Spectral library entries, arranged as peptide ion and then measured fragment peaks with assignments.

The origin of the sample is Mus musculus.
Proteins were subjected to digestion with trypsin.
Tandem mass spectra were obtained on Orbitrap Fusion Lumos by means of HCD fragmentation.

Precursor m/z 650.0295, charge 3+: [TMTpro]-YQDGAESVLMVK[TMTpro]
```text
102.055: 7 = imm E
120.081: 14
136.076: 5 = imm Y
157.097: 7
169.133: 4
178.053: 4
178.255: 4
178.265: 7
181.061: 5
181.097: 9
185.092: 6
199.071: 12
201.087: 3 = internal AE
203.121: 3
207.097: 3
210.026: 6
212.103: 4
217.137: 6 = internal LM-CO
230.170: 13
244.093: 3 = internal QD
245.132: 6 = internal LM
270.109: 9
298.672: 6
305.215: 11 = intact tag
348.257: 7
356.185: 16
384.696: 41
388.288: 8
397.212: 4
412.216: 4
420.215: 27
437.215: 4
450.318: 6
451.320: 100 = y(1)
468.278: 21 = b(1)
484.736: 12
508.279: 3
510.241: 5
519.247: 18
520.305: 6
528.253: 13
549.384: 4
550.389: 66 = y(2)
554.784: 4
564.405: 10
565.362: 4
568.782: 8
580.363: 4
596.337: 16 = b(2)
633.390: 7
681.429: 46 = y(3)
711.363: 17 = b(3)
748.438: 4
768.386: 44 = b(4)
794.514: 31 = y(4)
811.430: 4 = a(5)
821.413: 4 = b(5)-H2O
839.423: 41 = b(5)
968.466: 15 = b(6)
1037.487: 58 = b(7)-H2O
1055.499: 19 = b(7)
1136.556: 9 = b(8)-H2O
1154.568: 11 = b(8)
1267.650: 4 = b(9)
```
Confidence: almost certain

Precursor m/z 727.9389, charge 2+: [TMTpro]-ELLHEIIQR
```text
101.071: 5 = imm Q
110.071: 17 = imm H
120.081: 10
136.076: 10
139.473: 4
153.932: 5
158.964: 6
173.128: 4
174.009: 4
175.119: 48 = y(1)
178.053: 5
178.254: 22
178.264: 69
181.097: 6
185.092: 4
201.430: 5
210.025: 17
230.170: 17
267.108: 6
286.151: 5 = y(2)-NH3
305.215: 12 = intact tag
323.225: 13
361.183: 8
362.714: 4
388.287: 11
399.245: 13 = b(4) 2+
406.261: 7 = a(1)
420.663: 6
434.258: 24 = b(1)
449.768: 7
451.321: 23
463.768: 38 = b(5) 2+
506.311: 10
520.311: 14 = b(6) 2+
529.347: 20 = y(4)
531.289: 8
547.341: 18 = b(2)
566.636: 5
628.342: 73
658.391: 6 = y(5)
660.429: 23 = b(3)
719.431: 7 = precursor-NH3 2+
791.406: 34
795.449: 14 = y(6)
797.491: 8 = b(4)
874.447: 14
908.533: 14 = y(7)
926.528: 17 = b(5)
975.495: 11
985.470: 6
1021.618: 29 = y(8)
1120.615: 8
1152.695: 7 = b(7)
1190.584: 9
1222.683: 6
1225.699: 11
1277.725: 8
1279.716: 10
1294.732: 100
1296.742: 49
1297.741: 54
1299.751: 50
1300.749: 57
1323.726: 9
```
Confidence: almost certain

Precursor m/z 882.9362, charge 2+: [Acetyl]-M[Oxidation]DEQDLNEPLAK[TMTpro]
```text
149.134: 5
149.143: 8
149.154: 8
149.163: 5
149.172: 2
162.058: 2 = a(1)
178.262: 10
190.053: 40 = b(1)
217.082: 7 = internal DE-CO
226.083: 2
227.066: 3 = internal DE-H2O
228.134: 2 = internal LN
230.170: 9
240.098: 5
241.082: 5 = b(2)-CH4SO
244.093: 20 = internal QD
245.077: 38 = internal DE
262.103: 3
287.070: 2 = b(2)-H2O
294.145: 2
305.080: 23 = b(2)
305.215: 7 = intact tag
337.115: 3
338.098: 3
340.150: 3
355.125: 14 = internal DEQ-H2O
356.109: 2
357.176: 5 = internal QDL
370.124: 5 = b(3)-CH4SO
373.135: 19 = internal DEQ
388.288: 6
406.129: 3 = a(3)
428.286: 2
434.123: 14 = b(3)
451.320: 44 = y(1)
453.125: 4
453.207: 2
454.197: 2
470.152: 15
471.136: 14
472.204: 4 = internal DLNE
488.163: 29 = internal DEQD
498.183: 3 = b(4)-CH4SO
503.332: 3
522.357: 44 = y(2)
565.224: 2
583.232: 5
595.200: 4
613.210: 8 = b(5)-CH4SO
635.442: 11 = y(3)
659.195: 5 = b(5)-H2O
677.209: 15 = b(5)
714.481: 2 = y(4)-H2O
731.495: 3
732.494: 100 = y(4)
843.524: 12 = y(5)-H2O
844.335: 2
861.537: 11 = y(5)
958.549: 4 = y(6)-NH3
969.380: 4 = b(8)-CH4SO
975.579: 15 = y(6)
1033.377: 4 = b(8)
1088.667: 4 = y(7)
1203.692: 4 = y(8)
```
Confidence: almost certain

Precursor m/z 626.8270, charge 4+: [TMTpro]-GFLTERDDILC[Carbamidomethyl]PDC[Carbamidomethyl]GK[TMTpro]
```text
178.257: 8
178.267: 4
185.056: 6
213.087: 9
230.060: 7
230.170: 11
248.070: 4
276.065: 19
305.214: 11 = intact tag
373.118: 5 = internal C[Carbamidomethyl]PD
388.288: 12
391.092: 22
440.730: 9 = y(5) 2+
448.114: 7
450.318: 26
451.286: 6
451.320: 100 = y(1)
508.342: 25 = y(2)
517.136: 6
549.387: 21
550.389: 78
574.158: 7
592.169: 6
619.821: 29 = b(8) 2+
621.338: 37
662.471: 4
663.473: 16
668.373: 12 = y(3)
676.364: 15 = b(9) 2+
676.865: 22 = b(9) 2+ 13C
677.258: 7
687.240: 6
705.251: 7
715.368: 7
718.908: 5
719.410: 8
719.493: 10
720.495: 44
724.357: 6
732.906: 14 = b(10) 2+
733.407: 20 = b(10) 2+ 13C
767.415: 6
767.917: 10
783.400: 6 = y(4)
799.424: 8
806.532: 4
807.527: 14
812.919: 6 = b(11) 2+
813.423: 13
826.429: 6
851.437: 5
851.936: 8
852.940: 9 = b(12)-NH3 2+
853.440: 11 = b(12)-NH3 2+ 13C
853.942: 13 = b(12)-NH3 2+ 13C2
860.443: 11
860.943: 15
861.946: 17
862.447: 26 = y(5)-H2O
864.548: 13
880.453: 7 = y(5)
919.463: 5
921.536: 7
979.575: 10
```
Confidence: almost certain

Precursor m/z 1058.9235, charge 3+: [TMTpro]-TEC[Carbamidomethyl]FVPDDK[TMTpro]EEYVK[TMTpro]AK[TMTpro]
```text
176.160: 23
178.254: 8
178.263: 51
230.170: 100
305.215: 41 = intact tag
348.257: 6
362.234: 7
378.267: 9 = a(1)
388.288: 15
406.263: 33 = b(1)
437.152: 5 = internal EC[Carbamidomethyl]F
451.321: 43 = y(1)
522.357: 34 = y(2)
535.304: 30 = b(2)
627.497: 5
667.342: 13 = a(3)
686.875: 6
695.336: 29 = b(3)
751.397: 9
755.350: 6
783.346: 5
796.535: 17
814.411: 40 = a(4)
815.173: 6
842.406: 78 = b(4)
875.530: 7
895.603: 8
913.478: 28 = a(5)
915.971: 9
941.474: 87 = b(5)
954.094: 15 = y(8) 2+
954.663: 28 = y(3)
993.920: 6
1010.909: 6
1011.605: 11 = y(9) 2+
1018.511: 7
1038.584: 15
1053.597: 5
1053.731: 17 = y(4)
1062.209: 6
1117.651: 20 = y(11) 2+
1118.148: 52
1153.563: 11 = b(7)
1181.561: 7
1187.709: 9
1188.716: 9
1216.794: 7 = y(5)
1268.580: 17 = b(8)
1280.632: 9
1280.798: 5
1327.704: 6
1345.839: 7 = y(6)
1357.718: 6
1436.782: 5
1473.797: 8
1500.312: 15
1508.820: 9
1509.322: 81
1523.821: 8
1749.043: 14
1750.049: 17
1793.027: 6
1865.071: 10
1937.702: 6
```
Confidence: almost certain